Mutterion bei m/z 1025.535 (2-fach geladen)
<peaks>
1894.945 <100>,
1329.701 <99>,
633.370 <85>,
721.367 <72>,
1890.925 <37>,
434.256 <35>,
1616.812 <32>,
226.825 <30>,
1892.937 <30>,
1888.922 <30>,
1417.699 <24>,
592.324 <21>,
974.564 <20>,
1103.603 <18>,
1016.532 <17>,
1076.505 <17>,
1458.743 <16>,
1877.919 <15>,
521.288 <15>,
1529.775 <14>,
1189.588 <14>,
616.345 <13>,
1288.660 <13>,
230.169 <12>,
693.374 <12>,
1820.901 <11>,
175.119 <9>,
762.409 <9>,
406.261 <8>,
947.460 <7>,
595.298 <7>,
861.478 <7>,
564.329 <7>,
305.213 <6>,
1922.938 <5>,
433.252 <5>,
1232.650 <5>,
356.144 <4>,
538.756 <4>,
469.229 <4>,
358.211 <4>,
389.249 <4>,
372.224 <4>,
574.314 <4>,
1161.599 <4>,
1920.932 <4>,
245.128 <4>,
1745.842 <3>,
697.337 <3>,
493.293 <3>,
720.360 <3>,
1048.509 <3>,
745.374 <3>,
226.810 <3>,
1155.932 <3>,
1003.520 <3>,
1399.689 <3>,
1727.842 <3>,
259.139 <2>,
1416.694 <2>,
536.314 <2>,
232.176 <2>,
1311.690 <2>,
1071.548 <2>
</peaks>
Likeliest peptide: [+304.2071]-ESAEPEELVEPFLTR
Confidence: 99%
PTMs: a TMTpro tag on the N-terminus
Formula: C85[13C]7H145N19[15N]2O31
Theoretical neutral mass: 2049.0591 Da
Bond coverage: 13 of 14
Measured neutral mass: 2049.055 Da
Order taken from the database: L13-T14
Identified fragments:
175.119  y1
245.128  internal-PF
259.139  y2-NH3
305.213  cleaved tag
356.144  internal-EPE
358.211  internal-PFL
372.224  y3-NH3
389.249  y3
406.261  a1
434.256  b1
469.229  internal-PEEL
493.293  a2
521.288  b2
536.314  y4
564.329  a3
574.314  b3-H2O
592.324  b3
616.345  y5-NH3
633.370  y5
693.374  a4
697.337  internal-PEELVE
721.367  b4
762.409  y6
861.478  y7
947.460  b6
974.564  y8
1016.532  precursor-H2O^2
1048.509  a7
1076.505  b7
1103.603  y9
1161.599  a8
1189.588  b8
1232.650  y10
1288.660  b9
1311.690  y11-H2O
1329.701  y11
1399.689  b10-H2O
1417.699  b10
1458.743  y12
1529.775  y13
1616.812  y14

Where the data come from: The proteins underwent trypsin digestion. Mass spectrometer used: Orbitrap Fusion Lumos.